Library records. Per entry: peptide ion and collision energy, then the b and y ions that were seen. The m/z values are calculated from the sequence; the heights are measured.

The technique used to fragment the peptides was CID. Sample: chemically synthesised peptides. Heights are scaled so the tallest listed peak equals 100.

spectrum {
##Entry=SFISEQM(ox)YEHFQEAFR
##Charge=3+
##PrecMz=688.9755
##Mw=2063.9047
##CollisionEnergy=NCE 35
#m/z|INTENSITY|ion
197.116|1|y3++
235.108|12|b2
261.637|1|y4++
322.187|1|y2
325.666|1|y5++
348.192|7|b3
393.224|2|y3
399.201|1|y6++
435.224|2|b4
467.730|3|y7++
522.267|2|y4
564.266|2|b5
613.783|7|y9++
634.766|1|b10++
650.326|1|y5
708.300|1|b11++
751.330|20|y11++
772.330|2|b12++
797.394|1|y6
815.851|21|y12++
836.851|1|b13++
839.360|1|b7
872.370|1|b14++
915.909|100|y14++
934.453|1|y7
945.904|1|b15++
989.444|1|y15++
1002.424|1|b8
1063.496|1|y8
1131.466|1|b9
1226.559|1|y9
1268.525|1|b10
1373.594|1|y10
1415.594|1|b11
1543.652|1|b12
}

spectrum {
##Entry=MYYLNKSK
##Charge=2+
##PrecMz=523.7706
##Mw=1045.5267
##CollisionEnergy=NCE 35
#m/z|INTENSITY|ion
147.113|1|y1
234.145|5|y2
295.111|22|b2
295.187|22|y5++
362.240|2|y3
376.719|8|y6++
407.202|1|b6++
450.718|3|b7++
458.174|37|b3
458.250|37|y7++
476.283|19|y4
571.258|4|b4
589.367|30|y5
685.301|3|b5
752.430|100|y6
813.396|5|b6
900.428|9|b7
915.493|20|y7
}

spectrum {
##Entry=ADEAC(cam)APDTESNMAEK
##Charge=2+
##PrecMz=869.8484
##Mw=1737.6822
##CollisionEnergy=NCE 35
#m/z|INTENSITY|ion
276.155|1|y2
316.114|3|b3
347.193|3|y3
387.151|3|b4
478.233|1|y4
547.182|7|b5
561.243|1|y10++
592.276|2|y5
596.761|1|y11++
618.219|19|b6
676.776|4|y12++
679.308|8|y6
712.295|5|y13++
715.272|1|b7
776.816|3|y14++
808.351|4|y7
830.299|2|b8
834.330|1|y15++
909.398|4|y8
931.346|2|b9
1024.425|3|y9
1060.389|4|b10
1121.478|100|y10
1147.421|1|b11
1192.515|32|y11
1261.464|1|b12
1352.546|12|y12
1392.504|3|b13
1423.583|2|y13
1463.541|2|b14
1552.625|1|y14
1592.584|3|b15
}

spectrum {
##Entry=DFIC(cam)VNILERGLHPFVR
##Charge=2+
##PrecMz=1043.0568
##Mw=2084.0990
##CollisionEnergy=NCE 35
#m/z|INTENSITY|ion
376.187|5|b3
421.256|4|y3
491.291|25|y8++
518.309|73|y4
536.217|7|b4
555.812|2|y9++
612.354|5|y10++
635.286|8|b5
655.367|34|y5
659.335|4|b11++
668.896|10|y11++
725.917|7|y12++
749.329|7|b6
768.452|17|y6
775.452|15|y13++
784.406|21|b13++
825.473|85|y7
832.932|9|b14++
855.467|16|y14++
862.413|19|b7
906.467|23|b15++
912.009|16|y15++
956.001|28|b16++
975.497|8|b8
981.574|59|y8
1104.539|7|b9
1110.617|4|y9
1223.701|4|y10
1260.641|31|b10
1317.662|12|b11
1336.785|2|y11
1430.746|38|b12
1450.828|4|y12
1549.896|8|y13
1567.805|100|b13
1664.858|3|b14
1709.927|1|y14
1811.926|5|b15
1823.011|2|y15
1910.995|36|b16
}

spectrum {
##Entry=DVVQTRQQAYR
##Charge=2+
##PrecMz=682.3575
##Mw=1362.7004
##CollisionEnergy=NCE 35
#m/z|INTENSITY|ion
215.103|2|b2
314.171|1|b3
333.172|1|y5++
338.182|2|y2
350.193|1|b6++
409.219|2|y3
411.222|1|y6++
414.222|1|b7++
442.230|1|b4
461.746|1|y7++
478.251|1|b8++
513.770|1|b9++
525.776|2|y8++
537.278|3|y4
543.277|1|b5
575.310|4|y9++
595.302|1|b10++
624.844|100|y10++
665.337|10|y5
699.378|2|b6
821.438|1|y6
827.437|2|b7
922.485|1|y7
955.496|3|b8
1026.533|5|b9
1050.544|1|y8
1149.612|1|y9
1189.596|8|b10
}

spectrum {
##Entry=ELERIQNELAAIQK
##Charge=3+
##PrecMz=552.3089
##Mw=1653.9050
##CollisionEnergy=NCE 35
#m/z|INTENSITY|ion
194.631|1|y3++
230.150|1|y4++
243.134|5|b2
265.668|5|y5++
275.171|6|y2
321.184|1|b5++
322.211|9|y6++
372.177|6|b3
385.214|3|b6++
386.732|3|y7++
388.255|20|y3
442.235|3|b7++
443.753|15|y8++
459.293|47|y4
506.757|15|b8++
507.783|11|y9++
528.278|6|b4
530.330|100|y5
563.299|10|b9++
564.325|7|y10++
598.817|15|b10++
634.336|8|b11++
641.362|4|b5
642.375|4|y11++
643.414|50|y6
690.878|7|b12++
706.896|21|y12++
754.907|7|b13++
763.438|6|y13++
769.420|3|b6
772.456|9|y7
883.463|1|b7
886.499|20|y8
1012.506|2|b8
1014.558|1|y9
1125.590|1|b9
1127.642|1|y10
1283.743|1|y11
}

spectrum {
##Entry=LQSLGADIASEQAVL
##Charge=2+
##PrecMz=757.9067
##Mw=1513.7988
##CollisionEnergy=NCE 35
#m/z|INTENSITY|ion
231.170|5|y2
242.150|6|b2
302.207|5|y3
329.182|8|b3
430.266|18|y4
442.266|15|b4
499.287|8|b5
559.309|8|y5
570.325|37|b6
646.341|59|y6
685.352|28|b7
717.378|63|y7
798.436|65|b8
830.462|14|y8
869.473|100|b9
945.489|26|y9
956.505|17|b10
1016.526|3|y10
1073.547|26|y11
1085.547|34|b11
1186.631|10|y12
1213.606|18|b12
1273.663|2|y13
1284.643|76|b13
1383.711|3|b14
1401.722|1|y14
}